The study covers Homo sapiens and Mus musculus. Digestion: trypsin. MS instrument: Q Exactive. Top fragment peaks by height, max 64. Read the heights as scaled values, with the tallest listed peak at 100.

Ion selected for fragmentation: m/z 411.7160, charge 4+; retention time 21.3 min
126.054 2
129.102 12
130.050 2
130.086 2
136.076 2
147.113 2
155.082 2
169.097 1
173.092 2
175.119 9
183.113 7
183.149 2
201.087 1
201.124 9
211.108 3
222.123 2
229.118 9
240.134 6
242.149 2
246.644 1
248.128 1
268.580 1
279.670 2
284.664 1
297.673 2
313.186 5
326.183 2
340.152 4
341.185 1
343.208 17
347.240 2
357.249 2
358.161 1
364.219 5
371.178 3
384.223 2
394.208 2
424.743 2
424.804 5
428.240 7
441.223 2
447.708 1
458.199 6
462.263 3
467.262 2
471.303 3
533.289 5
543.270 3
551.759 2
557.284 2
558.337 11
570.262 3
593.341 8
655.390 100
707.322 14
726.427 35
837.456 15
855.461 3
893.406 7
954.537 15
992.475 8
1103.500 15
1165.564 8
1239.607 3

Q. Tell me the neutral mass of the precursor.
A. In daltons, 1642.835, from (m/z − 1.00728) × 4.

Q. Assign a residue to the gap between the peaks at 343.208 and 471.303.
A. Between the peaks lies a gap of 128.095, matching lysine (K), for which the residue mass is 128.095.

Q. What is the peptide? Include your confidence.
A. EKTAMEVEAPSKPAR
Probability correct: 0.99

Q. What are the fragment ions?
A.
mz,ion
655.39,y6
726.43,y7
343.21,y3
837.46,y8-H2O
954.54,y9
558.34,y5
175.12,y1
201.12,int(EV-CO)
229.12,int(EV)
428.24,y8++
240.13,b2-H2O
533.29,y10-H2O++
313.19,int(PSK)
340.15,int(EVE-H2O)
471.30,y4
211.11,int(EV-H2O)
855.46,y8
279.67,y5++
173.09,int(TA)
155.08,int(TA-H2O)
384.22,int(APSK)
326.18,y3-NH3
169.10,int(AP)
201.09,int(EA)
341.19,b3-H2O
358.16,int(EVE)
Likely co-fragmented peptide: IQVWHEEHR, charge 3, m/z 411.88; its peaks: b2 242.15, y3 441.22, y4 570.26, y5 707.32, y6 893.41, y7 992.48